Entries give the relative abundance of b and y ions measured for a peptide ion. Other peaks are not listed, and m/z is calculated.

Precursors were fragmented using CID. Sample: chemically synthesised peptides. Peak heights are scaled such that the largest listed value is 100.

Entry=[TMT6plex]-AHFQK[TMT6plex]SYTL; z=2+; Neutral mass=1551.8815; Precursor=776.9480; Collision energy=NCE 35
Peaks
  301.207/16 b(1)
  357.200/5 b(4)^2
  420.755/13 y(5)^2
  438.266/19 b(2)
  483.245/1 y(4)
  535.829/76 b(5)^2
  558.319/4 y(7)^2
  579.345/27 b(6)^2
  585.335/34 b(3)
  626.848/30 y(8)^2
  660.877/100 b(7)^2
  711.401/71 b(8)^2
  713.393/27 b(4)
  840.503/20 y(5)
  968.561/25 y(6)
  1070.651/2 b(5)
  1115.630/34 y(7)
  1252.689/29 y(8)

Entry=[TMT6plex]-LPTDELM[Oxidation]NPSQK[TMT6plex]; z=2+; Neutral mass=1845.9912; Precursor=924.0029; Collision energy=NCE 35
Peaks
  343.254/44 b(1)
  376.276/15 y(1)
  440.307/1 b(2)
  504.334/8 y(2)
  541.355/3 b(3)
  591.366/5 y(3)
  656.382/100 b(4)
  688.419/63 y(4)
  704.353/1 y(10)^2
  785.424/20 b(5)
  802.462/28 y(5)
  898.508/13 b(6)
  949.497/10 y(6)
  1045.544/9 b(7)
  1062.582/11 y(7)
  1159.587/19 b(8)
  1191.624/54 y(8)
  1306.651/3 y(9)
  1343.671/3 b(10)
  1407.699/5 y(10)
  1471.730/7 b(11)
  1504.751/65 y(11)

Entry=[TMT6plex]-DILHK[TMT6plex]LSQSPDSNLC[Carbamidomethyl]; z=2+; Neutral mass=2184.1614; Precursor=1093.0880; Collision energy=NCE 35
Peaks
  345.197/10 b(1)
  458.281/8 b(2)
  493.208/1 y(4)
  571.365/10 b(3)
  608.234/1 y(5)
  633.403/2 b(7)^2
  697.432/12 b(8)^2
  705.287/15 y(6)
  708.424/10 b(4)
  739.380/1 y(11)^2
  740.948/9 b(9)^2
  789.474/4 b(10)^2
  792.319/12 y(7)
  807.909/2 y(12)^2
  846.988/100 b(11)^2
  864.451/4 y(13)^2
  890.504/10 b(12)^2
  920.378/6 y(8)
  920.993/13 y(14)^2
  947.525/67 b(13)^2
  1004.067/64 b(14)^2
  1007.410/10 y(9)
  1065.682/36 b(5)
  1120.494/4 y(10)
  1178.766/21 b(6)
  1265.798/7 b(7)
  1393.857/20 b(8)
  1477.752/10 y(11)
  1480.889/10 b(9)
  1614.811/5 y(12)
  1692.969/2 b(11)
  1727.895/2 y(13)
  1840.979/7 y(14)

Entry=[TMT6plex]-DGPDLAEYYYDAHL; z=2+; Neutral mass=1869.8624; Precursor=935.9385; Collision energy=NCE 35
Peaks
  269.161/2 y(2)
  340.198/8 y(3)
  345.197/8 b(1)
  402.219/2 b(2)
  455.225/5 y(4)
  472.711/1 y(7)^2
  499.271/2 b(3)
  572.751/3 y(9)^2
  614.298/29 b(4)
  618.288/7 y(5)
  629.293/3 y(10)^2
  686.806/6 y(11)^2
  727.382/12 b(5)
  735.333/5 y(12)^2
  763.844/9 y(13)^2
  781.352/10 y(6)
  798.419/13 b(6)
  870.391/100 b(13)^2
  944.415/3 y(7)
  1073.457/7 y(8)
  1090.525/28 b(8)
  1144.495/4 y(9)
  1253.589/15 b(9)
  1257.579/13 y(10)
  1416.652/7 b(10)
  1469.658/2 y(12)
  1526.680/7 y(13)
  1531.679/24 b(11)
  1602.716/47 b(12)

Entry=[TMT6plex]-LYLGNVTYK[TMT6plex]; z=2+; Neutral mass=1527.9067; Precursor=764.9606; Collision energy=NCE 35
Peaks
  343.254/89 b(1)
  376.276/84 y(1)
  506.318/100 b(2)
  539.339/70 y(2)
  619.402/89 b(3)
  640.387/81 y(3)
  676.423/25 b(4)
  739.455/45 y(4)
  790.466/37 b(5)
  853.498/16 y(5)
  889.534/41 b(6)
  910.520/87 y(6)
  990.582/18 b(7)
  1023.604/42 y(7)
  1153.646/17 b(8)
  1186.667/41 y(8)

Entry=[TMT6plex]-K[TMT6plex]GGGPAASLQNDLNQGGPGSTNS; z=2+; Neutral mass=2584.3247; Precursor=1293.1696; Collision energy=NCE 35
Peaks
  562.247/29 y(6)
  587.428/27 b(1)
  619.268/14 y(7)
  644.450/8 b(2)
  676.290/13 y(8)
  701.471/14 b(3)
  720.422/7 b(11)^2
  758.492/19 b(4)
  777.936/37 b(12)^2
  804.348/7 y(9)
  834.478/9 b(13)^2
  855.545/3 b(5)
  891.499/13 b(14)^2
  918.391/7 y(10)
  926.582/39 b(6)
  955.528/28 b(15)^2
  984.039/16 b(16)^2
  997.620/54 b(7)
  1012.550/25 b(17)^2
  1031.475/12 y(11)
  1061.076/7 b(18)^2
  1084.651/31 b(8)
  1089.587/32 b(19)^2
  1133.103/15 b(20)^2
  1146.502/2 y(12)
  1183.627/6 b(21)^2
  1197.736/37 b(9)
  1240.648/78 b(22)^2
  1260.545/7 y(13)
  1325.794/42 b(10)
  1388.604/4 y(14)
  1439.837/31 b(11)
  1501.688/3 y(15)
  1554.864/100 b(12)
  1588.720/4 y(16)
  1659.757/2 y(17)
  1667.948/34 b(13)
  1781.991/34 b(14)
  1827.847/4 y(19)
  1884.868/3 y(20)
  1910.050/33 b(15)
  1941.890/1 y(21)
  1967.071/19 b(16)
  1998.911/6 y(22)

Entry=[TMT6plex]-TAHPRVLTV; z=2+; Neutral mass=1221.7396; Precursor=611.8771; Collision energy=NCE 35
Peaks
  219.134/4 y(2)
  331.218/25 b(1)
  332.218/4 y(3)
  396.738/55 b(5)^2
  402.255/41 b(2)
  411.253/1 y(7)^2
  431.286/1 y(4)
  446.272/19 b(6)^2
  502.814/51 b(7)^2
  539.314/100 b(3)
  553.338/62 b(8)^2
  587.388/6 y(5)
  684.440/81 y(6)
  792.468/1 b(5)
  821.499/43 y(7)
  891.536/2 b(6)
  892.536/42 y(8)
  1004.620/6 b(7)

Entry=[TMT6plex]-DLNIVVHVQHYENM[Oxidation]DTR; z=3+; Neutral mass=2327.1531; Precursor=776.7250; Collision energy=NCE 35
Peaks
  276.167/30 y(2)
  345.197/4 b(1)
  458.281/4 b(2)
  510.806/33 b(7)^2
  538.229/4 y(4)
  541.222/4 y(8)^2
  560.340/22 b(8)^2
  572.324/9 b(3)
  605.251/6 y(9)^2
  624.369/30 b(9)^2
  652.272/9 y(5)
  654.786/7 y(10)^2
  685.408/20 b(4)
  692.899/15 b(10)^2
  723.315/17 y(11)^2
  784.477/20 b(5)
  822.383/2 y(13)^2
  838.952/20 b(12)^2
  883.545/46 b(6)
  895.973/9 b(13)^2
  935.947/2 y(15)^2
  944.378/15 y(7)
  969.491/6 b(14)^2
  992.489/7 y(16)^2
  1020.604/11 b(7)
  1027.004/100 b(15)^2
  1077.528/7 b(16)^2
  1081.437/19 y(8)
  1119.672/7 b(8)
  1209.495/17 y(9)
  1247.731/6 b(9)
  1308.564/6 y(10)

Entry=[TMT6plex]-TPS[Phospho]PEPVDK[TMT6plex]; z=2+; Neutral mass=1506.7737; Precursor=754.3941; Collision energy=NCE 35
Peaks
  331.218/28 b(1)
  344.216/2 y(4)^2
  376.276/39 y(1)
  428.271/1 b(2)
  491.303/5 y(2)
  540.762/7 y(7)^2
  589.289/5 y(8)^2
  590.371/3 y(3)
  595.269/6 b(3)
  687.424/30 y(4)
  692.322/3 b(4)
  821.364/10 b(5)
  913.519/100 y(6)
  1017.486/2 b(7)
  1080.518/14 y(7)
  1132.512/15 b(8)
  1177.570/20 y(8)

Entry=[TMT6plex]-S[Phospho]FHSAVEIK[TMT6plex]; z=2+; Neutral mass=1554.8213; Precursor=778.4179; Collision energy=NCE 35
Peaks
  359.239/2 y(4)^2
  376.276/84 y(1)
  397.169/19 b(1)
  489.360/100 y(2)
  506.803/2 y(7)^2
  534.242/3 b(7)^2
  544.237/5 b(2)
  590.784/2 b(8)^2
  618.402/73 y(3)
  681.296/31 b(3)
  717.471/47 y(4)
  788.508/45 y(5)
  839.365/9 b(5)
  875.540/53 y(6)
  938.433/35 b(6)
  1012.599/44 y(7)
  1067.476/43 b(7)
  1159.667/57 y(8)
  1180.560/36 b(8)

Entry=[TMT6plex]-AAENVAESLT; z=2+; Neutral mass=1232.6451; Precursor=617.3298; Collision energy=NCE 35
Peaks
  501.287/100 b(3)
  520.261/4 y(5)
  714.398/8 b(5)
  785.435/8 b(6)
  914.478/20 b(7)
  1001.510/12 b(8)